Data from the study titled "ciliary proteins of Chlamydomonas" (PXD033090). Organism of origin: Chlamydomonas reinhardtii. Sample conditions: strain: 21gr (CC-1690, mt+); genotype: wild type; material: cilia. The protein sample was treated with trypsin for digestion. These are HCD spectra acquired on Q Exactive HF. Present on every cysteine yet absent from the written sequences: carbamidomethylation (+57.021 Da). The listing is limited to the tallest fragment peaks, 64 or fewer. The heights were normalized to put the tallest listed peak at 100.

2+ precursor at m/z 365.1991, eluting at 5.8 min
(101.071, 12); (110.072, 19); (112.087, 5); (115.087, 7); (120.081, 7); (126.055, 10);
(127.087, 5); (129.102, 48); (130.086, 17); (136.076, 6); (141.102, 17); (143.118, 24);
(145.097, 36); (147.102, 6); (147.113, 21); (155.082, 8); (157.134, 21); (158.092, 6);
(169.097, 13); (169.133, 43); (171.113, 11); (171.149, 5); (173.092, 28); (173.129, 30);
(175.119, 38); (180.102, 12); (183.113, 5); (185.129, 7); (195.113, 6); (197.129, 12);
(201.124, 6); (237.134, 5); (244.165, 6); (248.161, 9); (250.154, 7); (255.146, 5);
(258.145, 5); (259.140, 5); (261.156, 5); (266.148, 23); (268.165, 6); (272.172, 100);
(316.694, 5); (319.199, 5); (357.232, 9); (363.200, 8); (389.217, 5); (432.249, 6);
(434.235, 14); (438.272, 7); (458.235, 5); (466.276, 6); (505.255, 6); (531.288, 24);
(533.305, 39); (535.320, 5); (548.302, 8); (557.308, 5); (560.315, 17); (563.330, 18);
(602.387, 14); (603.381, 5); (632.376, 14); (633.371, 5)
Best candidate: TAAPGANK
Estimated confidence: 70%
Runners-up: none found
Precursor neutral mass: 728.384 Da
Annotated peaks: 147.113 = y1, 261.156 = y2, 389.217 = y4, 195.113 = y4²⁺, 557.308 = y6, 173.092 = b2, 129.102 = y1-H2O, 130.086 = y1-NH3, 155.082 = b2-H2O, 145.097 = a2